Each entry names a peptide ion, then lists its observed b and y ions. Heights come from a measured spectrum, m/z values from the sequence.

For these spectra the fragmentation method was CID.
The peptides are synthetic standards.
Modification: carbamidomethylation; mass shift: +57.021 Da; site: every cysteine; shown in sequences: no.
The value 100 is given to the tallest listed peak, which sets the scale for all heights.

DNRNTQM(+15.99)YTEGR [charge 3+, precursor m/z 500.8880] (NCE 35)
Mz=175.119 i=2 id=y1
Mz=181.095 i=1 id=y3^2
Mz=230.077 i=6 id=b2
Mz=231.619 i=3 id=y4^2
Mz=232.140 i=16 id=y2
Mz=250.614 i=1 id=b4^2
Mz=301.138 i=15 id=b5^2
Mz=313.151 i=7 id=y5^2
Mz=361.183 i=25 id=y3
Mz=365.167 i=49 id=b6^2
Mz=386.668 i=47 id=y6^2
Mz=438.685 i=46 id=b7^2
Mz=450.698 i=15 id=y7^2
Mz=462.231 i=76 id=y4
Mz=500.221 i=1 id=b4
Mz=501.221 i=1 id=y8^2
Mz=520.217 i=21 id=b8^2
Mz=558.243 i=5 id=y9^2
Mz=570.741 i=15 id=b9^2
Mz=601.269 i=14 id=b5
Mz=625.294 i=100 id=y5
Mz=635.262 i=8 id=b10^2
Mz=636.294 i=21 id=y10^2
Mz=663.773 i=4 id=b11^2
Mz=693.315 i=4 id=y11^2
Mz=729.327 i=31 id=b6
Mz=772.329 i=77 id=y6
Mz=876.363 i=7 id=b7
Mz=900.388 i=1 id=y7
Mz=1039.426 i=1 id=b8

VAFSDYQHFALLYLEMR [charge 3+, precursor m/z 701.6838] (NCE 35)
Mz=306.159 i=7 id=y2
Mz=318.181 i=1 id=b3
Mz=356.178 i=1 id=y5^2
Mz=405.213 i=3 id=b4
Mz=412.720 i=6 id=y6^2
Mz=435.202 i=18 id=y3
Mz=469.262 i=5 id=y7^2
Mz=520.240 i=7 id=b5
Mz=548.248 i=33 id=b9^2
Mz=548.286 i=33 id=y4
Mz=578.315 i=3 id=y9^2
Mz=583.767 i=18 id=b10^2
Mz=640.309 i=53 id=b11^2
Mz=683.304 i=100 id=b6
Mz=710.874 i=5 id=y11^2
Mz=711.349 i=49 id=y5
Mz=778.383 i=46 id=b13^2
Mz=792.406 i=13 id=y12^2
Mz=811.362 i=48 id=b7
Mz=824.433 i=23 id=y6
Mz=834.925 i=10 id=b14^2
Mz=849.919 i=15 id=y13^2
Mz=893.435 i=29 id=y14^2
Mz=899.446 i=9 id=b15^2
Mz=937.518 i=15 id=y7
Mz=948.421 i=3 id=b8
Mz=964.966 i=5 id=b16^2
Mz=966.969 i=95 id=y15^2
Mz=1002.488 i=17 id=y16^2
Mz=1008.555 i=5 id=y8
Mz=1095.489 i=1 id=b9
Mz=1155.623 i=1 id=y9
Mz=1166.526 i=5 id=b10
Mz=1279.611 i=6 id=b11
Mz=1392.695 i=1 id=b12

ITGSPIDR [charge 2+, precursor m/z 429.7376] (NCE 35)
Mz=175.119 i=1 id=y1
Mz=215.139 i=33 id=b2
Mz=250.645 i=1 id=y4^2
Mz=272.160 i=1 id=b3
Mz=290.146 i=1 id=y2
Mz=294.161 i=1 id=y5^2
Mz=322.672 i=1 id=y6^2
Mz=359.193 i=14 id=b4
Mz=373.196 i=3 id=y7^2
Mz=403.230 i=1 id=y3
Mz=456.245 i=1 id=b5
Mz=500.283 i=27 id=y4
Mz=569.329 i=1 id=b6
Mz=587.315 i=4 id=y5
Mz=644.336 i=100 id=y6
Mz=684.356 i=1 id=b7
Mz=745.384 i=15 id=y7

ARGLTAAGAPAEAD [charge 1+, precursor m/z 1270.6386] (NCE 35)
Mz=398.251 i=1 id=b4
Mz=499.299 i=2 id=b5
Mz=502.214 i=6 id=y5
Mz=570.336 i=1 id=b6
Mz=573.251 i=2 id=y6
Mz=641.373 i=3 id=b7
Mz=698.394 i=6 id=b8
Mz=701.310 i=2 id=y8
Mz=769.432 i=8 id=b9
Mz=772.347 i=1 id=y9
Mz=866.484 i=2 id=b10
Mz=937.521 i=10 id=b11
Mz=1043.500 i=1 id=y12
Mz=1066.564 i=100 id=b12
Mz=1137.601 i=46 id=b13
Mz=1199.601 i=5 id=y13

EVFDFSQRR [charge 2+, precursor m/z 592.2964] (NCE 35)
Mz=175.119 i=11 id=y1
Mz=229.118 i=3 id=b2
Mz=331.220 i=3 id=y2
Mz=347.193 i=100 id=y5^2
Mz=376.187 i=9 id=b3
Mz=404.707 i=8 id=y6^2
Mz=459.279 i=6 id=y3
Mz=478.241 i=14 id=y7^2
Mz=491.214 i=9 id=b4
Mz=505.241 i=8 id=b8^2
Mz=527.775 i=62 id=y8^2
Mz=546.311 i=8 id=y4
Mz=638.282 i=5 id=b5
Mz=693.379 i=11 id=y5
Mz=725.314 i=3 id=b6
Mz=808.406 i=3 id=y6
Mz=853.373 i=2 id=b7
Mz=955.474 i=2 id=y7
Mz=1009.474 i=11 id=b8
Mz=1054.543 i=1 id=y8

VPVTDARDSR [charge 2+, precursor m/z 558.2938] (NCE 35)
Mz=175.119 i=2 id=y1
Mz=197.128 i=1 id=b2
Mz=262.151 i=61 id=y2
Mz=296.197 i=1 id=b3
Mz=302.662 i=3 id=y5^2
Mz=360.175 i=1 id=y6^2
Mz=370.208 i=1 id=b7^2
Mz=377.178 i=1 id=y3
Mz=397.245 i=1 id=b4
Mz=410.699 i=1 id=y7^2
Mz=427.722 i=1 id=b8^2
Mz=460.233 i=1 id=y8^2
Mz=471.238 i=1 id=b9^2
Mz=508.760 i=6 id=y9^2
Mz=512.271 i=8 id=b5
Mz=533.279 i=1 id=y4
Mz=583.309 i=1 id=b6
Mz=604.316 i=9 id=y5
Mz=719.343 i=1 id=y6
Mz=739.410 i=1 id=b7
Mz=820.391 i=1 id=y7
Mz=854.437 i=100 id=b8
Mz=919.459 i=1 id=y8
Mz=941.469 i=1 id=b9
Mz=1016.512 i=1 id=y9

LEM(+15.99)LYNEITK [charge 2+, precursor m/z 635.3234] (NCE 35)
Mz=243.134 i=18 id=b2
Mz=248.160 i=10 id=y2
Mz=361.245 i=8 id=y3
Mz=384.200 i=1 id=y6^2
Mz=390.169 i=33 id=b3
Mz=440.742 i=1 id=y7^2
Mz=490.287 i=13 id=y4
Mz=503.253 i=18 id=b4
Mz=514.260 i=93 id=y8^2
Mz=578.781 i=15 id=y9^2
Mz=604.330 i=58 id=y5
Mz=666.317 i=14 id=b5
Mz=767.393 i=100 id=y6
Mz=780.360 i=7 id=b6
Mz=880.477 i=73 id=y7
Mz=909.402 i=6 id=b7
Mz=1022.486 i=10 id=b8
Mz=1027.513 i=77 id=y8
Mz=1123.534 i=7 id=b9
Mz=1156.555 i=2 id=y9

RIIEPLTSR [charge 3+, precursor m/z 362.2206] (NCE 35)
Mz=175.119 i=18 id=y1
Mz=182.103 i=4 id=y3^2
Mz=192.142 i=1 id=b3^2
Mz=238.645 i=1 id=y4^2
Mz=256.663 i=19 id=b4^2
Mz=262.151 i=9 id=y2
Mz=270.192 i=90 id=b2
Mz=287.171 i=100 id=y5^2
Mz=305.190 i=51 id=b5^2
Mz=351.693 i=3 id=y6^2
Mz=363.199 i=1 id=y3
Mz=383.277 i=30 id=b3
Mz=408.235 i=1 id=y7^2
Mz=412.255 i=17 id=b7^2
Mz=455.771 i=1 id=b8^2
Mz=464.777 i=1 id=y8^2
Mz=476.283 i=8 id=y4
Mz=512.319 i=95 id=b4
Mz=573.336 i=16 id=y5
Mz=609.372 i=30 id=b5
Mz=702.378 i=1 id=y6
Mz=722.456 i=2 id=b6

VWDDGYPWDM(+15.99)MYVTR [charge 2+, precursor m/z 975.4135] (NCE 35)
Mz=276.167 i=1 id=y2
Mz=286.155 i=1 id=b2
Mz=375.235 i=3 id=y3
Mz=401.182 i=2 id=b3
Mz=466.204 i=1 id=y7^2
Mz=516.209 i=4 id=b4
Mz=538.298 i=3 id=y4
Mz=559.244 i=1 id=y8^2
Mz=573.230 i=1 id=b5
Mz=607.770 i=2 id=y9^2
Mz=669.339 i=2 id=y5
Mz=689.302 i=1 id=y10^2
Mz=717.813 i=1 id=y11^2
Mz=736.294 i=27 id=b6
Mz=775.326 i=1 id=y12^2
Mz=816.374 i=4 id=y6
Mz=832.840 i=4 id=y13^2
Mz=833.346 i=4 id=b7
Mz=925.879 i=2 id=y14^2
Mz=931.401 i=10 id=y7
Mz=1019.426 i=2 id=b8
Mz=1117.480 i=3 id=y8
Mz=1134.453 i=2 id=b9
Mz=1214.533 i=100 id=y9
Mz=1281.488 i=1 id=b10
Mz=1377.597 i=4 id=y10
Mz=1412.529 i=1 id=b11
Mz=1434.618 i=6 id=y11
Mz=1549.645 i=3 id=y12
Mz=1575.592 i=2 id=b12
Mz=1664.672 i=4 id=y13
Mz=1674.660 i=3 id=b13
Mz=1775.708 i=1 id=b14

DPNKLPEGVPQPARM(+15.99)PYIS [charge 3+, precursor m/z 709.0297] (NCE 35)
Mz=213.087 i=1 id=b2
Mz=219.134 i=1 id=y2
Mz=228.116 i=1 id=b4^2
Mz=327.130 i=1 id=b3
Mz=333.184 i=1 id=b6^2
Mz=382.197 i=1 id=y3
Mz=391.697 i=1 id=y6^2
Mz=397.706 i=1 id=b7^2
Mz=426.217 i=1 id=b8^2
Mz=427.215 i=1 id=y7^2
Mz=455.225 i=3 id=b4
Mz=475.742 i=12 id=y8^2
Mz=475.751 i=12 id=b9^2
Mz=479.250 i=14 id=y4
Mz=524.277 i=2 id=b10^2
Mz=568.309 i=5 id=b5
Mz=588.298 i=96 id=y10^2
Mz=588.306 i=96 id=b11^2
Mz=626.285 i=2 id=y5
Mz=636.833 i=43 id=b12^2
Mz=637.832 i=3 id=y11^2
Mz=666.342 i=2 id=y12^2
Mz=672.351 i=4 id=b13^2
Mz=730.864 i=1 id=y13^2
Mz=750.402 i=5 id=b14^2
Mz=779.390 i=9 id=y14^2
Mz=782.387 i=3 id=y6
Mz=794.404 i=1 id=b7
Mz=823.920 i=21 id=b15^2
Mz=835.932 i=4 id=y15^2
Mz=851.426 i=2 id=b8
Mz=853.424 i=1 id=y7
Mz=872.446 i=1 id=b16^2
Mz=899.980 i=1 id=y16^2
Mz=950.476 i=100 id=y8
Mz=950.494 i=100 id=b9
Mz=953.978 i=42 id=b17^2
Mz=957.001 i=1 id=y17^2
Mz=1005.527 i=1 id=y18^2
Mz=1047.547 i=1 id=b10
Mz=1078.535 i=1 id=y9
Mz=1175.588 i=10 id=y10
Mz=1175.605 i=10 id=b11
Mz=1331.678 i=1 id=y12